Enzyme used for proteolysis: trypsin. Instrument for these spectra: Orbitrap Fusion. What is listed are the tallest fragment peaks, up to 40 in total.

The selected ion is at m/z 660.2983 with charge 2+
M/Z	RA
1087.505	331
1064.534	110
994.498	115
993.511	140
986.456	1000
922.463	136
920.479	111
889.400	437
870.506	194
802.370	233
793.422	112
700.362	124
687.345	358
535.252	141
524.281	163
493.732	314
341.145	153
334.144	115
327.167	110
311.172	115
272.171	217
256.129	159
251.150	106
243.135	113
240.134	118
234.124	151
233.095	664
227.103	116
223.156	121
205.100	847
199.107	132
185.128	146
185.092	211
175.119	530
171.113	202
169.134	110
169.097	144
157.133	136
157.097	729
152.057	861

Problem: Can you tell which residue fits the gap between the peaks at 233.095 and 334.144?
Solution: The residue mass of threonine (T) is 101.048, which matches the gap of 101.049.

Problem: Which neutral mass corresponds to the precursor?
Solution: In daltons, 1318.582, from (m/z − 1.00728) × 2.

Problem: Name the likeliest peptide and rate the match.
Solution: {"TMTPSDYTTFR": "very strong"}

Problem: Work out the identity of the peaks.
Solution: y1 = 175.119, y4 = 524.281, y5 = 687.345, y6 = 802.370, y7 = 889.400, y8 = 986.456, y8(2+) = 493.732, y9 = 1087.505, b2 = 233.095, b3 = 334.144, y9-18(2+) = 535.252, a2 = 205.100, internal-PS-28 = 157.097, internal-TP-28 = 171.113, internal-PS = 185.092, internal-TP = 199.107

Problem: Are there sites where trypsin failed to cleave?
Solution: No, none.

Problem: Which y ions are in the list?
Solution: y1, y4, y5, y6, y7, y8 and y9.

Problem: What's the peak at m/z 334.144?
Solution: m/z 334.144 = b3; the first 3 residues (TMT), charge 1+.